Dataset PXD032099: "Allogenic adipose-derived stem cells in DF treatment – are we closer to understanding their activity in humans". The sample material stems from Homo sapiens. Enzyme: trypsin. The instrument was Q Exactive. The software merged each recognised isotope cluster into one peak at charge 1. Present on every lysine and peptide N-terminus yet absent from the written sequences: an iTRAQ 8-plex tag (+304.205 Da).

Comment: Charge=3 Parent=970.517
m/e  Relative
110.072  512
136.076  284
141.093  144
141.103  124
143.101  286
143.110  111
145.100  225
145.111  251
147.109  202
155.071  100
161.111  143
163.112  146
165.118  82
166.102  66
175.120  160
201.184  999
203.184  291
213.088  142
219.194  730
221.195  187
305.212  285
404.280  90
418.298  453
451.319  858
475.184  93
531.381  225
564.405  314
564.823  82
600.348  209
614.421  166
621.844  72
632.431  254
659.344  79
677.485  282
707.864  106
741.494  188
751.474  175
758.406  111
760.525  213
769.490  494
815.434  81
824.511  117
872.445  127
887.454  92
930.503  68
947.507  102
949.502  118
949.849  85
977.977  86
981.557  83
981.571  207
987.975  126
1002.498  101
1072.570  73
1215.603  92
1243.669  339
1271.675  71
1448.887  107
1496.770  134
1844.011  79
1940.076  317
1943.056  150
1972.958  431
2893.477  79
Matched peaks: imm H = 110.072, tag ion = 305.212, b1 = 418.298, y1 = 451.319, int PN(deam)FN(deam) = 475.184, b2 = 531.381, y2 = 564.405, b7^2 = 564.823, b3-H2O = 614.421, b3 = 632.431, y3 = 677.485, b10^2 = 707.864, a4 = 741.494, b4-H2O = 751.474, y4-CH4SO = 760.525, b4 = 769.490, y4 = 824.511, b13^2 = 872.445, b15-H2O^2 = 977.977, b6 = 981.571, b8 = 1243.669, b15 = 1972.958
Proposed sequence: IITHPN(deam)FN(deam)GNTLDNDIM(ox)LIK
Chance of being right: 0.75
Could also be: IITHPN(deam)FNGN(deam)TLDNDIM(ox)LIK, probability 0.20
Species: Sus scrofa
Observed mass: 2908.529 Da